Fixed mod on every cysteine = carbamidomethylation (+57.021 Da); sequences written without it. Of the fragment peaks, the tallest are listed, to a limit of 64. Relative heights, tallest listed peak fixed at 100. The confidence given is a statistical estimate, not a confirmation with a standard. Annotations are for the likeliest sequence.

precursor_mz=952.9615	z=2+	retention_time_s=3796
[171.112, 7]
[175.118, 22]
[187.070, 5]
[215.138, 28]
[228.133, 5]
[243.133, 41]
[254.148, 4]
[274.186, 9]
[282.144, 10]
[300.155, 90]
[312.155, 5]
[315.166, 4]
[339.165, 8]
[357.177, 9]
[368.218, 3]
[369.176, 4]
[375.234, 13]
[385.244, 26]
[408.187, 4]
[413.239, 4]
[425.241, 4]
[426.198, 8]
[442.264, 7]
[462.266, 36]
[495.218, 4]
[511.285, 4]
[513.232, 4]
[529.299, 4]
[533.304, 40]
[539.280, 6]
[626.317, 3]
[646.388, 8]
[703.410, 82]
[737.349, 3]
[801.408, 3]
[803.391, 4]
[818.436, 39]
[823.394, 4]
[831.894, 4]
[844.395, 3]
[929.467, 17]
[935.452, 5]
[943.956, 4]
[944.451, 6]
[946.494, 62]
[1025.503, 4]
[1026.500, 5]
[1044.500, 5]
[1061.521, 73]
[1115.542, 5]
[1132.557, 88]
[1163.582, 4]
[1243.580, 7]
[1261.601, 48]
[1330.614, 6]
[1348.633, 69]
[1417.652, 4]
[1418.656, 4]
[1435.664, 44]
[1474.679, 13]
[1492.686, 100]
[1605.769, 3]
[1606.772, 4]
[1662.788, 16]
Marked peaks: 175.118 -> y(1) | 274.186 -> y(2) | 375.234 -> y(3) | 462.266 -> y(4) | 533.304 -> y(5) | 646.388 -> y(6) | 703.410 -> y(7) | 818.436 -> y(8) | 946.494 -> y(9) | 1061.521 -> y(10) | 1132.557 -> y(11) | 1261.601 -> y(12) | 1348.633 -> y(13) | 1435.664 -> y(14) | 1492.686 -> y(15) | 1605.769 -> y(16) | 803.391 -> y(16)++ | 1662.788 -> y(17) | 831.894 -> y(17)++ | 243.133 -> b(2) | 300.155 -> b(3) | 413.239 -> b(4) | 801.408 -> y(8)-NH3 | 929.467 -> y(9)-NH3 | 1044.500 -> y(10)-NH3 | 1243.580 -> y(12)-H2O | 1330.614 -> y(13)-H2O | 1417.652 -> y(14)-H2O | 1474.679 -> y(15)-H2O | 282.144 -> b(3)-H2O | 539.280 -> b(6)-H2O | 626.317 -> b(7)-H2O | 215.138 -> a(2) | 385.244 -> a(4) | 943.956 -> p-H2O++ | 944.451 -> p-NH3++ | 171.112 -> int GL | 187.070 -> int EG | 228.133 -> int GLG | 315.166 -> int GLGS | 357.177 -> int EGLG | 1418.656 -> y(14)-H2O isotope | 1606.772 -> y(16) isotope
Candidate: LEGLGSSEADQDGLASTVR
Probability correct: 99%
PTMs: none | Elemental formula: C77H129N23O33 | Calculated monoisotopic mass: 1903.9123 Da | Precursor error: -2.0 ppm | Cleavages seen: 17 of 18 | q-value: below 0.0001 | Taxon: Homo sapiens | Observed mass: 1903.908 Da | Order not shown by the fragments: L1-E2

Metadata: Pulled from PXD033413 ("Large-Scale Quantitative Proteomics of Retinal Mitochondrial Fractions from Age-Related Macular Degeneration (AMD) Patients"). The specimen is from Homo sapiens. The sample: material: retinal pigment epithelium, organelle-enriched fraction; clinical group: no AMD (Minnesota Grading System stage 1). Proteins were cut into peptides with trypsin. The data come from Orbitrap Fusion Lumos.